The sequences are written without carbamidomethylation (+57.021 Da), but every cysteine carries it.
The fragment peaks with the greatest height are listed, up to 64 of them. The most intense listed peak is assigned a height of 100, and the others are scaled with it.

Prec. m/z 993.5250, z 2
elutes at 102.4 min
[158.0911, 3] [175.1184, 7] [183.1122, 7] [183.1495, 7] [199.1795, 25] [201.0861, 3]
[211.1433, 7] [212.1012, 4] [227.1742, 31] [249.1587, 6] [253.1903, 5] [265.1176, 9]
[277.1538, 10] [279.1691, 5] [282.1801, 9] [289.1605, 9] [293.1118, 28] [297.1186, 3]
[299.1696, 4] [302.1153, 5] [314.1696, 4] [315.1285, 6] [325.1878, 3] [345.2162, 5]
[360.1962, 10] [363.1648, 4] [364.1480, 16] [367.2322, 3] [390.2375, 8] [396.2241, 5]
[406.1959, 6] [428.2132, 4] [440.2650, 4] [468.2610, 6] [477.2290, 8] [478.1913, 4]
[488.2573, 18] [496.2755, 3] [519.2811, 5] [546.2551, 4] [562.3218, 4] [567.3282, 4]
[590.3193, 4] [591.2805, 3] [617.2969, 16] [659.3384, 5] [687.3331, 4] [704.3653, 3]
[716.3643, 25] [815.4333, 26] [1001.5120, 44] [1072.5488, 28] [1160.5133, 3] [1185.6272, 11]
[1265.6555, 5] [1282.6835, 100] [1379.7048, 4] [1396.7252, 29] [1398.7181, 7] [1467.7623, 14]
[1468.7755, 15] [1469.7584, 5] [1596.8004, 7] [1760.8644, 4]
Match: LLYEANPLAWVVEQAGGR
Est. probability: 0.99
PTMs: none | Formula: C91H140N24O26 | Mass error: -0.8 ppm | Bonds covered: 15 of 17 | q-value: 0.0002 | Protein: Fructose-1,6-bisphosphatase class 1 (fbp, A0A0K2GFZ5) | Protein positions: 267-284 | Species: Nitrospira moscoviensis | Measured neutral mass: 1985.035 Da | Residues whose order the peaks leave open: none
Fragment annotation:
- 1282.6835: y(12)
- 1001.5120: y(9)
- 227.1742: b(2)
- 1396.7252: y(13)
- 1072.5488: y(10)
- 293.1118: int(YE)
- 815.4333: y(8)
- 716.3643: y(7)
- 199.1795: a(2)
- 488.2573: y(5)
- 364.1480: int(YEA)
- 617.2969: y(6)
- 1468.7755: y(14) isotope
- 1467.7623: y(14)
- 1185.6272: y(11)
- 360.1962: y(4)
- 277.1538: int(LY)
- 289.1605: y(3)
- 265.1176: int(YE-CO)
- 282.1801: int(PLA)
- 390.2375: b(3)
- 477.2290: int(LYEA)
- 1596.8004: y(15)
- 183.1495: int(PL-CO)
- 175.1184: y(1)
- 211.1433: int(PL)
- 315.1285: int(EAN)
- 406.1959: int(LYE)
- 468.2610: int(PLAW)
- 249.1587: int(LY-CO)
- 396.2241: int(ANPL)
- 519.2811: b(4)
- 1265.6555: y(12)-NH3
- 478.1913: int(YEAN)
- 212.1012: int(NP)
- 687.3331: b(6)-NH3
- 590.3193: b(5)
- 562.3218: a(5)
- 428.2132: int(VEQA)
- 1379.7048: y(13)-NH3
- 567.3282: int(PLAWV)
- 297.1186: int(EAN-H2O)
- 201.0861: int(EA)
- 158.0911: y(1)-NH3
- 325.1878: int(NPL)

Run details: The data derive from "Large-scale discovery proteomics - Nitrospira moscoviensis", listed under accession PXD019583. organism=Nitrospira moscoviensis. Sample details: run type: fraction series; strain: M-1; genome: NZ_CP011801.1; material: cells; medium: NOB mineral salts medium with nitrite; setting: membrane bioreactor, steady state; extract: soluble protein fraction, high pH reversed-phase fractionated; fraction: high pH fraction 7. Cleaved with trypsin. Recorded on Q Exactive.